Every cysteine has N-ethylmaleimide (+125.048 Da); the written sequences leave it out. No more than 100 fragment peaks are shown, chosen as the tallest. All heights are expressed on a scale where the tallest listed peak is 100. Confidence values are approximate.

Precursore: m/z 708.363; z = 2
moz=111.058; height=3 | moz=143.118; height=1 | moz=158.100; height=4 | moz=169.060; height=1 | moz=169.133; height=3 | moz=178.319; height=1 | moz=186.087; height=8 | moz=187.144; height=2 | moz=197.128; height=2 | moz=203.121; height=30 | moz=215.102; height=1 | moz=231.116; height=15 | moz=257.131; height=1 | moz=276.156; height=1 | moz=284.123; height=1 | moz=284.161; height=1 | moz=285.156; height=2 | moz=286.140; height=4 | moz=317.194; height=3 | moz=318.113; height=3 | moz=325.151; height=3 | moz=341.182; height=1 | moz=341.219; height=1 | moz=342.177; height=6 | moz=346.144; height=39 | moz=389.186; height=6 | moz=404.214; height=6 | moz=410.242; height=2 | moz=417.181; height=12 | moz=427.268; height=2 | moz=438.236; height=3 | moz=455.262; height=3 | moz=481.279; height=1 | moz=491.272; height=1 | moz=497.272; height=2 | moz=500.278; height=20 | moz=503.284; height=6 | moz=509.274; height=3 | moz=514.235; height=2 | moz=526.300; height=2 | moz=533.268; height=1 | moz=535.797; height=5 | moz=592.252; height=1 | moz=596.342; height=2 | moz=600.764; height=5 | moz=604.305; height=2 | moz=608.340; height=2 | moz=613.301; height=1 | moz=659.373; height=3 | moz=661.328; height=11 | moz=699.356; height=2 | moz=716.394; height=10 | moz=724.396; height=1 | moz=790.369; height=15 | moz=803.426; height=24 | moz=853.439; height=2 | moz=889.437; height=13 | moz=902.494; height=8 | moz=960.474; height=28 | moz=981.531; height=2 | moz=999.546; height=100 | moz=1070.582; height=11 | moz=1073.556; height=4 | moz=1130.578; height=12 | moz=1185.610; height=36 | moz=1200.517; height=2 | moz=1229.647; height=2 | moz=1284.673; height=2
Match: MVDAPVSGGVVGAEK, 99%
Modifications: none
Formula: C60H102N16O21S
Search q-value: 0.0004
Neutral mass: 1414.711 Da
What each peak is:
ion	m/z
internal-PV-CO	169.133
internal-PV	197.128
a2	203.121
internal-VD	215.102
b2	231.116
y2	276.156
internal-DAP	284.123
internal-PVS	284.161
internal-VDA	286.140
internal-PVSG	341.182
b3	346.144
a4	389.186
y4	404.214
b4	417.181
y11-H2O 2+	491.272
internal-PVSGGV	497.272
y11 2+	500.278
y5	503.284
b5	514.235
y12 2+	535.797
b6	613.301
y7	659.373
parent-H2O 2+	699.356
y8	716.394
y9	803.426
y10	902.494
y11-H2O	981.531
y11	999.546
y12	1070.582
y13	1185.610
y14	1284.673
Probably co-isolated: ANVGIAVEGATDAAR, charge 2, m/z 707.87; its peaks: b2 186.087, b3 285.156, y3 317.194, b4 342.177, b5 455.262, b6 526.300, y5 533.268, y6 604.305, y7 661.328, y8 790.369, y9 889.437, y10 960.474, y11 1073.556, y12 1130.578, y13 1229.647

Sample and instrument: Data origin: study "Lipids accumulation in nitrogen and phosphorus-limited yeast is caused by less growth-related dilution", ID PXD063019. Species listed for the study: Yarrowia lipolytica and Rhodotorula toruloides. Digestion protease: trypsin. Fragmentation = HCD.